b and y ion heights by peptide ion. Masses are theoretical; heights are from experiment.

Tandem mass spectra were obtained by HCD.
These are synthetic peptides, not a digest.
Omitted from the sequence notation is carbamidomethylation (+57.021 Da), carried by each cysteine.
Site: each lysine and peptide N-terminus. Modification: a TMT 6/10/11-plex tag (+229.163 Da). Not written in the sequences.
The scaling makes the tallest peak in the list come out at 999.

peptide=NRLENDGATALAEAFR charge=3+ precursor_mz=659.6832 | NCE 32
486.259 : 999 b6++ | 1006.532 : 310 y10 | 593.304 : 290 y5 | 175.119 : 280 y1 | 393.224 : 260 y3 | 636.331 : 240 b10++ | 706.388 : 220 y6 | 692.873 : 170 b11++ | 777.425 : 170 y7 | 600.812 : 160 b9++ |
550.288 : 140 b8++ | 792.913 : 140 b13++ | 878.473 : 140 y8 | 728.391 : 120 b12++ | 371.724 : 110 b4++ | 522.267 : 90 y4 | 514.770 : 70 b7++ | 828.431 : 70 b14++ | 250.661 : 50 b2++ | 428.746 : 40 b5++ |
949.510 : 30 y9 | 971.511 : 30 b6 | 1099.569 : 30 b8 | 1235.601 : 30 y12 | 322.187 : 20 y2 | 901.965 : 20 b15++ | 1121.559 : 20 y11 | 1271.654 : 20 b10 | 344.213 : 10 b1

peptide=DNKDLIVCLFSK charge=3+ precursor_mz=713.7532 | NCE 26
765.442 : 999 b9++ | 628.884 : 749 b7++ | 708.900 : 666 b8++ | 466.266 : 583 b4++ | 579.350 : 500 b6++ | 838.976 : 500 b10++ | 610.376 : 416 y3 | 463.308 : 333 y2 | 883.491 : 333 y5 | 376.276 : 250 y1 |
723.460 : 250 y4 | 982.559 : 250 y6 | 522.808 : 166 b5++ | 882.492 : 166 b11++ | 1208.727 : 166 y8

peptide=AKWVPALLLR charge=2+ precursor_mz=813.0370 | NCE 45
175.119 : 999 y1 | 556.355 : 734 b6++ | 658.465 : 708 b2 | 844.545 : 556 b3 | 682.461 : 455 y6 | 943.613 : 430 b4 | 301.207 : 392 b1 | 967.609 : 177 y8 | 612.897 : 164 b7++ | 1111.703 : 164 b6 |
520.836 : 139 b5++ | 781.529 : 126 y7 | 288.203 : 114 y2 | 514.371 : 101 y4 | 401.287 : 89 y3 | 1040.666 : 63 b5 | 1324.867 : 51 y9 | 585.408 : 38 y5 | 1224.787 : 38 b7

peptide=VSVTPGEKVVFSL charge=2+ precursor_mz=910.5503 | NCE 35
678.419 : 999 b9++ | 727.953 : 909 b10++ | 1204.714 : 809 y9 | 616.387 : 659 b4 | 801.487 : 649 b11++ | 329.239 : 589 b1 | 628.884 : 569 b8++ | 416.271 : 509 b2 | 515.339 : 460 b3 | 845.003 : 290 b12++ |
1305.762 : 290 y10 | 1491.862 : 240 y12 | 899.504 : 150 b7 | 921.597 : 120 y6 | 1404.830 : 70 y11 | 1107.661 : 60 y8 | 602.861 : 30 y9++ | 770.461 : 30 b6

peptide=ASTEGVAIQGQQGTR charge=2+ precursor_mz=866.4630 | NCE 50
675.351 : 999 b5 | 301.207 : 719 b1 | 175.119 : 559 y1 | 388.239 : 470 b2 | 618.330 : 440 b4 | 774.419 : 390 b6 | 489.287 : 250 b3 | 845.457 : 200 b7 | 333.188 : 110 y3 | 276.167 : 70 y2 |
646.327 : 60 y6 | 589.305 : 50 y5 | 958.506 : 30 y9 | 1114.596 : 20 y11 | 887.469 : 10 y8

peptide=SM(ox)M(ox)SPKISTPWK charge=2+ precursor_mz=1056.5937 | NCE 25
659.408 : 999 y3 | 847.488 : 519 y5 | 376.276 : 340 y1 | 1453.780 : 330 b9 | 1265.700 : 260 b7 | 1414.882 : 220 y8 | 698.305 : 170 b4 | 760.456 : 170 y4 | 707.945 : 140 y8++ | 960.572 : 130 y6 |
751.461 : 120 y9++ | 1152.616 : 100 b6 | 727.393 : 90 b9++ | 868.959 : 90 b11++ | 1501.914 : 90 y9 | 1352.732 : 80 b8 | 824.978 : 60 y10++ | 611.273 : 50 b3

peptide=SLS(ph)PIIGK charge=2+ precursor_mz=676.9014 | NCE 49
317.202 : 999 b1 | 433.297 : 659 y2 | 376.276 : 500 y1 | 546.381 : 370 y3 | 430.286 : 310 b2 | 756.518 : 180 y5 | 659.465 : 50 y4

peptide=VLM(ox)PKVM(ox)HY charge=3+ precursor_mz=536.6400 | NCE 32
571.872 : 999 b6++ | 319.140 : 671 y2 | 645.390 : 671 b7++ | 522.338 : 557 b5++ | 442.323 : 300 b2 | 589.358 : 243 b3 | 466.175 : 143 y3 | 329.239 : 114 b1 | 510.281 : 114 y6++ | 182.081 : 86 y1 |
1019.555 : 71 y6 | 713.919 : 57 b8++ | 565.244 : 43 y4

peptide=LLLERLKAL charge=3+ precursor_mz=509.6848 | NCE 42
456.338 : 999 b2 | 343.254 : 669 b1 | 569.422 : 619 b3 | 560.397 : 500 y3 | 592.900 : 320 y8++ | 698.465 : 320 b4 | 673.481 : 300 y4 | 415.295 : 280 y5++ | 427.787 : 220 b5++ | 536.358 : 180 y7++ |
132.102 : 130 y1 | 203.139 : 100 y2 | 967.650 : 70 b6 | 479.816 : 60 y6++ | 484.329 : 30 b6++ | 1071.709 : 30 y7 | 1184.793 : 30 y8 | 662.958 : 20 b7++ | 958.625 : 20 y6

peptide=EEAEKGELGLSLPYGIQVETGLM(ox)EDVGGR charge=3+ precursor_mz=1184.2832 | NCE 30
857.985 : 999 b12++ | 801.443 : 726 b11++ | 757.927 : 318 b10++ | 1073.096 : 272 b16++ | 1137.125 : 272 b17++ | 388.230 : 227 y4 | 918.943 : 227 y17++ | 1016.554 : 227 b15++ | 988.043 : 182 b14++ | 616.332 : 136 b7++ |
672.874 : 136 b8++ | 701.385 : 136 b9++ | 1050.488 : 136 y10 | 1186.659 : 136 b18++ | 1278.599 : 136 y12 | 1406.658 : 136 y13 | 1714.963 : 136 b12 | 1836.880 : 136 y17 | 289.162 : 91 y3 | 688.335 : 91 b4 |
949.441 : 91 y9 | 1251.181 : 91 b19++ | 488.255 : 45 b2 | 503.257 : 45 y5 | 559.292 : 45 b3 | 632.300 : 45 y6 | 906.511 : 45 b13++ | 1231.657 : 45 b7 | 1514.847 : 45 b10 | 1576.764 : 45 y15 |
1601.879 : 45 b11